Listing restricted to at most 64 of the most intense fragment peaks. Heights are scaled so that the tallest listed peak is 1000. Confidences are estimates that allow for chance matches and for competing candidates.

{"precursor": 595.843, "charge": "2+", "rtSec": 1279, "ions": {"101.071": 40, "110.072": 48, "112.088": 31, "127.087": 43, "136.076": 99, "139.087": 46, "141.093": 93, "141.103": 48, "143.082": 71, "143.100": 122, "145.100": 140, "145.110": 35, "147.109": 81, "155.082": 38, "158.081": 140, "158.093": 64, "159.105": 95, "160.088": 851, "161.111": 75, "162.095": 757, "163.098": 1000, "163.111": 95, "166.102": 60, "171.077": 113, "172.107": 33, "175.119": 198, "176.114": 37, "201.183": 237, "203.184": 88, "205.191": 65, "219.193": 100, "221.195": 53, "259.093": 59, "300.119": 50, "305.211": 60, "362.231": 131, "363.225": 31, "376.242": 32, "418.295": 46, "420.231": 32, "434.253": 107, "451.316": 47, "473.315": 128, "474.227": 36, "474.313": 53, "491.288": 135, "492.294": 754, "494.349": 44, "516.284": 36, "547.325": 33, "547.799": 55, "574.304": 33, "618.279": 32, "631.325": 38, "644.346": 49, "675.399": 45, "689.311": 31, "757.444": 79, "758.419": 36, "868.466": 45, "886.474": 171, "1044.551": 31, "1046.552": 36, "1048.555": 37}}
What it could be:
1. [iTRAQ8plex]-ELQAAQAR (probable, 90%)
Modifications: an iTRAQ 8-plex tag on the N-terminus | Calculated monoisotopic mass: 1189.6722 Da | Matched intensity: 9% | Bonds covered: 4 of 7 | Stretches of unproven order: A4-A7
Assignments: 175.12 y1 | 516.28 y5 | 644.35 y6 | 757.44 y7 | 434.25 b1 | 675.40 b3 | 158.09 y1-NH3 | 101.07 imm(Q) | 112.09 imm(R-NH3) | 305.21 tag ion

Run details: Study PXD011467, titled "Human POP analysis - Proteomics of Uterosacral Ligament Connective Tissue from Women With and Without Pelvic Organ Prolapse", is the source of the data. Sampled organism(s): Homo sapiens. Sample details: material: uterosacral ligament connective tissue. Digest: trypsin. Source instrument: Q Exactive.